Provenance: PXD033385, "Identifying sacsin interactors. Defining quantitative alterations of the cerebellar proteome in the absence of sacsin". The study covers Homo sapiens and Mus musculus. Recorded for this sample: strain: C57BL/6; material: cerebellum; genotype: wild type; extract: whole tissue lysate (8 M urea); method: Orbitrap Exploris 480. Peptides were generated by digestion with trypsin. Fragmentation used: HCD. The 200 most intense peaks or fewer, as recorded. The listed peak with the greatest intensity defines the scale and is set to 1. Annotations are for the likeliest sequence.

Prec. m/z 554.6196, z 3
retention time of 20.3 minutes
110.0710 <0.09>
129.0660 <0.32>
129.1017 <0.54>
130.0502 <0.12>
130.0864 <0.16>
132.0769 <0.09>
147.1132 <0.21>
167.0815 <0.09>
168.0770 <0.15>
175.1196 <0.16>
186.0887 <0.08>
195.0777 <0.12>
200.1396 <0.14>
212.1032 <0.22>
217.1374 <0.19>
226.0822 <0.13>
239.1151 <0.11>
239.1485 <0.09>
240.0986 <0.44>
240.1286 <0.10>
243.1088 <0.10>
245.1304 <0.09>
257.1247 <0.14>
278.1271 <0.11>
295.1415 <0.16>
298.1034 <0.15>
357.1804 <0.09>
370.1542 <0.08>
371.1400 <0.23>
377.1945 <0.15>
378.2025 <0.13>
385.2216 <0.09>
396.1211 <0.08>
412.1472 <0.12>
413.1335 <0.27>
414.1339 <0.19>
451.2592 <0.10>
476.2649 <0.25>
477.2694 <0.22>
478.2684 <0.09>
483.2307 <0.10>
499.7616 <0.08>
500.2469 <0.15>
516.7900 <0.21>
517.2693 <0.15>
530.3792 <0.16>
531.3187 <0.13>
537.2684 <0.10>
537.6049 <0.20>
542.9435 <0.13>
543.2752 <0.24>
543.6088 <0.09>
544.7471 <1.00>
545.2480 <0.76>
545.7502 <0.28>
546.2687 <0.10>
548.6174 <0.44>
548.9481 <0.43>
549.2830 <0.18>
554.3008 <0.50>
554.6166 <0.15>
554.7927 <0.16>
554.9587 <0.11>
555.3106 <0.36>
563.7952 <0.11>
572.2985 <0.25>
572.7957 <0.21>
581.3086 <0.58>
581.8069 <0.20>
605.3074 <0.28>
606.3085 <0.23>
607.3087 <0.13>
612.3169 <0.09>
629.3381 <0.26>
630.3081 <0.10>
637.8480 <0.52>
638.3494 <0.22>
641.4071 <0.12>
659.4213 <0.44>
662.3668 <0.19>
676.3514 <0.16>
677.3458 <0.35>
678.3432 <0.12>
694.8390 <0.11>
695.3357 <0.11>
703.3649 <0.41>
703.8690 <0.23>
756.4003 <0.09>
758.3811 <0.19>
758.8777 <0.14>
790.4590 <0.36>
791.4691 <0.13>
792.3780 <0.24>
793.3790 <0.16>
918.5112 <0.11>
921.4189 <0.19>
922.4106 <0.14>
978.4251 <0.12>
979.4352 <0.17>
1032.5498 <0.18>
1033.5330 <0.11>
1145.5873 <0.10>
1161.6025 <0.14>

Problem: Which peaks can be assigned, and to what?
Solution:
* 129.1017 = y1-H2O
* 130.0864 = y1-NH3
* 147.1132 = y1
* 239.1151 = b2-H2O
* 240.0986 = b2-NH3
* 257.1247 = b2
* 357.1804 = int. LEN
* 370.1542 = b3-H2O
* 371.1400 = b3-NH3
* 385.2216 = int. EVR
* 451.2592 = y7-NH3^2
* 483.2307 = b4-H2O
* 516.7900 = y8^2
* 530.3792 = y4
* 548.6174 = p-H2O^3
* 548.9481 = p-H2O^3 isotope
* 549.2830 = p-H2O^3 2nd isotope
* 554.6166 = p^3
* 572.2985 = y9-H2O^2
* 572.7957 = y9-H2O^2 isotope
* 581.3086 = y9^2
* 581.8069 = y9^2 isotope
* 629.3381 = y10-NH3^2
* 637.8480 = y10^2
* 638.3494 = y10^2 isotope
* 641.4071 = y5-H2O
* 659.4213 = y5
* 703.3649 = y11^2
* 703.8690 = y11^2 isotope
* 758.3811 = b12^2
* 758.8777 = b12^2 isotope
* 790.4590 = y6
* 791.4691 = y6 isotope
* 918.5112 = y7
* 1032.5498 = y8
* 1161.6025 = y9

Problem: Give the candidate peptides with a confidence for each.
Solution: QQMLENQMEVRKK (confident)

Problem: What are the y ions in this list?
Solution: y1, y4, y5, y6, y7, y8, y9, y10 and y11.

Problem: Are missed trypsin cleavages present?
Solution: Missed cleavage count: 2; located after R11 and K12.

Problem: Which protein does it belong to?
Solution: Spectrin beta chain, non-erythrocytic 1 (SPTBN1, Q01082, Homo sapiens), residues 1422 to 1434 (other genes whose proteins hold it: 1).

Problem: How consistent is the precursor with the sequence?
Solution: Calculated m/z: 554.6202; error: -1.2 ppm.